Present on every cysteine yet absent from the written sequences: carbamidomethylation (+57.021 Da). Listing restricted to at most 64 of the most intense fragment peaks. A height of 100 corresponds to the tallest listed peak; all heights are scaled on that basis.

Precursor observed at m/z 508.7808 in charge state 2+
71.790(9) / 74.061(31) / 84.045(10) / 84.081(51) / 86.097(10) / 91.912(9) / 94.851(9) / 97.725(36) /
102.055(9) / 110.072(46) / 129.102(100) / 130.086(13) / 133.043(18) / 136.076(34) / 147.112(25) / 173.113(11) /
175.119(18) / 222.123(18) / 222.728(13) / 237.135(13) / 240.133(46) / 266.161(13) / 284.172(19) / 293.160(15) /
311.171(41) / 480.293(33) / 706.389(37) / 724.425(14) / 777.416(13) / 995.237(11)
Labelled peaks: y1-H2O at 129.10, immonium K-NH3 at 84.08, immonium H at 110.07, b2 at 240.13, b3 at 311.17, y6 at 706.39, y4 at 480.29, y1 at 147.11, y2 at 284.17, b2-H2O at 222.12, b3-H2O at 293.16, y7 at 777.42, y1-NH3 at 130.09, y2-H2O at 266.16, int VH at 237.14, a1 at 84.05, immonium E at 102.06
Leading candidate: (pyro)-QKAPEPVHK
Conf.: 0.99
Formula: C46H73N13O13; Precursor error: +1.9 ppm; Matched intensity: 69%; Bond coverage: 5 of 8

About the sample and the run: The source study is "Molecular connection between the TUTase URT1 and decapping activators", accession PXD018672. Derived from Arabidopsis thaliana. The digestion used trypsin.